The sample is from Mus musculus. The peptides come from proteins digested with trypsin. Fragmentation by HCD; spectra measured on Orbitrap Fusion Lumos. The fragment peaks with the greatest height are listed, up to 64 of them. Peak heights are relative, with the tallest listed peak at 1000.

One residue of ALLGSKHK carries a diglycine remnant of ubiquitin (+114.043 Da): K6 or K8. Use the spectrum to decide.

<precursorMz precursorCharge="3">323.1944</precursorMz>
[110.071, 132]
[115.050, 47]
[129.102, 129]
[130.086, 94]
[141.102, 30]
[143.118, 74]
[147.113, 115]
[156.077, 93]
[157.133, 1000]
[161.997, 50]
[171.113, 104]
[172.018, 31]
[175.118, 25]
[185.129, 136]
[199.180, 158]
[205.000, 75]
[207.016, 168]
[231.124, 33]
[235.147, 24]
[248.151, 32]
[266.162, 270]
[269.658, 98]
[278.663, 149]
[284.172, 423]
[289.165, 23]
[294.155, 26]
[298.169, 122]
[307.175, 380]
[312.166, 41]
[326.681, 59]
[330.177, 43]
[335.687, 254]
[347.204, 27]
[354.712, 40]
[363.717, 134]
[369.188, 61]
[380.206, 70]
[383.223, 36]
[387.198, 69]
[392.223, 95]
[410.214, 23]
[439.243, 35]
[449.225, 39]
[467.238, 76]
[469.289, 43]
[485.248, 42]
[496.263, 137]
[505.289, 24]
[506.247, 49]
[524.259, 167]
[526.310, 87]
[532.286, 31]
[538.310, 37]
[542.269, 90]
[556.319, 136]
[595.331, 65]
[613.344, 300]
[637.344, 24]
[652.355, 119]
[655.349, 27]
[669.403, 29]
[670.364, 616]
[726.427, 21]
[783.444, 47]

The site turns out to be K6: ALLGSK[+114.0429]HK. y1 at 147.113 and y2 at 284.172 can be matched with the modification on K6, but not with it on K8.

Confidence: 99%
Annotated peaks: 110.071 Imm-H; 129.102 y1-18; 130.086 y1-17; 143.118 int. LG-28; 147.113 y1; 157.133 a2; 171.113 int. LG; 185.129 b2; 266.162 y2-18; 284.172 y2; 298.169 y4-18(2+); 307.175 y4(2+); 312.166 int. SK[+114.0429]-18; 326.681 y5-18(2+); 330.177 int. SK[+114.0429]; 335.687 y5(2+); 369.188 int. GSK[+114.0429]-18; 380.206 int. K[+114.0429]H; 383.223 y6-18(2+); 387.198 int. GSK[+114.0429]; 392.223 y6(2+); 449.225 int. SK[+114.0429]H-18; 467.238 int. SK[+114.0429]H; 524.259 int. GSK[+114.0429]H; 526.310 y3; 595.331 y4-18; 613.344 y4; 652.355 y5-18; 670.364 y5; 783.444 y6